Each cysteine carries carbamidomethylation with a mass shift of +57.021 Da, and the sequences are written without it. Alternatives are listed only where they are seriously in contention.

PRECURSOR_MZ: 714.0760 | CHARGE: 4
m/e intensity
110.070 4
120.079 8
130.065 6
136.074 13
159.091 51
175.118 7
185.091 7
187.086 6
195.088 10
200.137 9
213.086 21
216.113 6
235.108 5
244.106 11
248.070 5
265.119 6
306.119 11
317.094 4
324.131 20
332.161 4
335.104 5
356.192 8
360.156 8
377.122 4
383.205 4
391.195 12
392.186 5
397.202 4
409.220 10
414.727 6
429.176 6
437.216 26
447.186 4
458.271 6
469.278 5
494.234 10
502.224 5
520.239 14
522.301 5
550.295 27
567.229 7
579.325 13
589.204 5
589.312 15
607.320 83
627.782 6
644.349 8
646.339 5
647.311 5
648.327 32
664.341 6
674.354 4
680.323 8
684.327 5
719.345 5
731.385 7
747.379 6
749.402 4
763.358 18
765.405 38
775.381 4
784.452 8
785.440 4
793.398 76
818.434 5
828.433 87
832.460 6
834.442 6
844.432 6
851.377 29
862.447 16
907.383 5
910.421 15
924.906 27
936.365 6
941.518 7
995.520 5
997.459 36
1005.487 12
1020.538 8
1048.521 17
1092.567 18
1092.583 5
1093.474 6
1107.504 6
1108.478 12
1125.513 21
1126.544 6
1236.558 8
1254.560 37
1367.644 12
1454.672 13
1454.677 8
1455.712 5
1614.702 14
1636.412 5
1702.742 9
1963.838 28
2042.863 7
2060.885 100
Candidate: HGEILGWPDFSCSLEQSFDKETDR
Reliability: secure
Modified residues: only the fixed ones; Formula: C124H181N33O43S; Intensity explained: 70%; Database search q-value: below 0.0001; Order not fixed by the main ion series: H1-G2, T22-D23
Assignments: imm(H) 110.070, imm(F) 120.079, imm(W) 159.091, y1 175.118, int. PD-CO 185.091, b2 195.088, int. PD 213.086, int. GW-CO 216.113, int. FS 235.108, int. GW 244.106, int. SC 248.070, b3-H2O 306.119, int. SCS-H2O 317.094, b3 324.131, int. SCS 335.104, int. PDF 360.156, y3 391.195, b7^2 397.202, a4 409.220, b4 437.216, int. PDFS 447.186, b9-H2O^2 494.234, y4-H2O 502.224, y4 520.239, a5 522.301, b5 550.295, a6 579.325, b6-H2O 589.312, b6 607.320, y10^2 627.782, y5 648.327, y11^2 684.327, y6 763.358, a7 765.405, b7-H2O 775.381, b7 793.398, y14^2 851.377, y7 910.421, y15^2 924.906, y8 997.459, b9 1005.487, y9-H2O 1107.504, y9-NH3 1108.478, y9 1125.513, y10-H2O 1236.558, y10 1254.560, y11 1367.644, y12 1454.677, y13 1614.702, y16 1963.838, y17-H2O 2042.863, y17 2060.885

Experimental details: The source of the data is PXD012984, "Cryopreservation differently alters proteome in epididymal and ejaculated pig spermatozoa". Sample organism: Sus scrofa domesticus. The protease here was trypsin. The mass spectrometer was TripleTOF 5600.